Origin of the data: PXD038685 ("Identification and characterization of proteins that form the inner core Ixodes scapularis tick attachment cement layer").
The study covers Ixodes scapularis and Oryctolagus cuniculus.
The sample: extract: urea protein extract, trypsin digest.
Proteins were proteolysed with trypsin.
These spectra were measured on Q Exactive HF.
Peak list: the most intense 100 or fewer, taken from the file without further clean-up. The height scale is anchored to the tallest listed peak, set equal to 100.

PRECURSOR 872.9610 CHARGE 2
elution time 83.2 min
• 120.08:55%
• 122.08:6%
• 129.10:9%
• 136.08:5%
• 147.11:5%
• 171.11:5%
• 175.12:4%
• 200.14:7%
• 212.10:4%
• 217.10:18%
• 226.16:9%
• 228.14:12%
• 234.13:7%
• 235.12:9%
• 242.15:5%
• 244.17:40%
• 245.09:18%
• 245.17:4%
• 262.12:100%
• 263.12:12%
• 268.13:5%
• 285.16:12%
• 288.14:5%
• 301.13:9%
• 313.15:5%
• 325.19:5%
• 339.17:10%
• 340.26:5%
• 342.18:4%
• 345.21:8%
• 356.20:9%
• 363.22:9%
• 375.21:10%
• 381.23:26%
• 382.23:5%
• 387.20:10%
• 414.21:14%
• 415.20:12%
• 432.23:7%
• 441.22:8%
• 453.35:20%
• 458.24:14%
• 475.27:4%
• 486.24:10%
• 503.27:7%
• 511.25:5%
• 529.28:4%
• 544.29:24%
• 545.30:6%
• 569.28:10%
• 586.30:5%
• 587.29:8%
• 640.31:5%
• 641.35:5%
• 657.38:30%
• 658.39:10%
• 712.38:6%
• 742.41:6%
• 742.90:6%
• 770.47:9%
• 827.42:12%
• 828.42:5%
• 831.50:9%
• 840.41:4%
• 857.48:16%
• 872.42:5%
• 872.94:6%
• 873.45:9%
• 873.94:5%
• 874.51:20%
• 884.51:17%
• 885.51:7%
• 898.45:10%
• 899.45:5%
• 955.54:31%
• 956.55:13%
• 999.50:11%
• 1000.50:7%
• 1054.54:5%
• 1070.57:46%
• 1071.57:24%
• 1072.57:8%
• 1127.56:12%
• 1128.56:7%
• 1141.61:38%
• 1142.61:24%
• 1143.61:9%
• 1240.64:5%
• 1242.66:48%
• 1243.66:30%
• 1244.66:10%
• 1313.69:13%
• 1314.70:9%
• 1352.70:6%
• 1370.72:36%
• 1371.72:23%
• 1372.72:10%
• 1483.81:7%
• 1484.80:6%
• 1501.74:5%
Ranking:
1) FNLGATADANIIYHPK | 0.99
PTMs: none
Molecular formula: C80H121N21O23
Mass error: +7.5 ppm
Share of listed intensity explained: 73%
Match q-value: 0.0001
Protein's organism: Ixodes scapularis
Measured neutral mass: 1743.907 Da
Assigned peaks: 147.11: y1; 244.17: y2; 381.23: y3; 544.29: y4; 657.38: y5; 770.47: y6; 884.51: y7; 955.54: y8; 1070.57: y9; 1141.61: y10; 1242.66: y11; 1313.69: y12; 1370.72: y13; 1483.81: y14; 742.41: y14++; 262.12: b2; 375.21: b3; 432.23: b4; 503.27: b5; 129.10: y1-H2O; 226.16: y2-H2O; 363.22: y3-H2O; 1352.70: y13-H2O; 245.09: b2-NH3; 414.21: b4-H2O; 415.20: b4-NH3; 486.24: b5-NH3; 587.29: b6-NH3; 234.13: a2; 475.27: a5; 171.11: internal LG; 200.14: internal NL-CO; 228.14: internal NL; 235.12: internal HP; 242.15: internal LGA; 285.16: internal NLG; 301.13: internal YH; 356.20: internal NLGA; 120.08: F immonium; 136.08: Y immonium; 245.17: y2 M+1; 263.12: b2 M+1; 382.23: y3 M+1; 545.30: y4 M+1; 885.51: y7 M+1; 956.55: y8 M+1; 1071.57: y9 M+1; 1142.61: y10 M+1; 1143.61: y10 M+2; 1243.66: y11 M+1; 1244.66: y11 M+2; 1314.70: y12 M+1; 1371.72: y13 M+1; 1372.72: y13 M+2; 1484.80: y14 M+1